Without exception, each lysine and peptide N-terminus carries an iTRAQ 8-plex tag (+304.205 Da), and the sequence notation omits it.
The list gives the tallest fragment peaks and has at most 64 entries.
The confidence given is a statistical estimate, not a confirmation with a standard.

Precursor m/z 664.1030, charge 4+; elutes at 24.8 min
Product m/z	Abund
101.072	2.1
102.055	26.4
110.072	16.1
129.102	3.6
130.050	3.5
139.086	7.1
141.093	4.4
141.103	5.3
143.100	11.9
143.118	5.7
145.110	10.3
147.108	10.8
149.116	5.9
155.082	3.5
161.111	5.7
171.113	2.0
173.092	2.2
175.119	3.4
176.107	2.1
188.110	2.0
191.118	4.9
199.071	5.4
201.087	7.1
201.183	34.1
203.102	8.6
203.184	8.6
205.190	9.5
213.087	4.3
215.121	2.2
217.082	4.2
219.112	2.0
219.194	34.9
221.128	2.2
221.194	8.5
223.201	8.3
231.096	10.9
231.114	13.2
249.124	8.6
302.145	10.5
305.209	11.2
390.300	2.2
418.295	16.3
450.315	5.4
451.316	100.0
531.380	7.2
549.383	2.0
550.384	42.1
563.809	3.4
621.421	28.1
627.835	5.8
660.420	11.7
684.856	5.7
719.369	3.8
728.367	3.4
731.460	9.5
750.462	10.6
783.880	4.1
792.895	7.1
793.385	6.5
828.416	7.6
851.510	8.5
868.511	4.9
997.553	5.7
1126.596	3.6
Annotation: immonium Q (101.07), immonium E (102.06), immonium H (110.07), AV-CO internal (143.12), AV internal (171.11), EA-CO internal (173.09), AF-CO internal (191.12), SE-H2O internal (199.07), EA internal (201.09), TE-CO internal (203.10), TE-H2O internal (213.09), SE internal (217.08), AF internal (219.11), FT-CO internal (221.13), TE internal (231.10), FT internal (249.12), whole tag (305.21), a1 (390.30), b1 (418.30), y1 (451.32), b2 (531.38), y2 (550.38), b7^2 (563.81), y3 (621.42), b8^2 (627.84), b3 (660.42), b9^2 (684.86), b10-H2O^2 (719.37), b10^2 (728.37), b4 (731.46), y4 (750.46), b11-H2O^2 (783.88), b11^2 (792.90), b12^2 (828.42), y5 (851.51), b5 (868.51), b6 (997.55), b7 (1126.60)
Plausible peptides:
1. LLEAHEEQNSEAFTEAVK [near certain, 99%]
Mods: only the fixed ones; Calculated mass: 2652.3856 Da; Mass error: -1.0 ppm; Explained intensity: 65%; Cleavages seen: 17 of 17; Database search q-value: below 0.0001; Order taken from the database: none

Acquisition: Sample source (organism): Acanthochromis polyacanthus. Experimental condition: material: whole brain; time: juvenile, 5 weeks old; extract: protein, tryptic peptides, SCX fractionated; mixed channels: control and elevated CO2 (short-term, long-term, inter-generational) for sensitive and tolerant parental phenotypes. The proteins had been digested by trypsin. The peptides were measured on Q Exactive HF.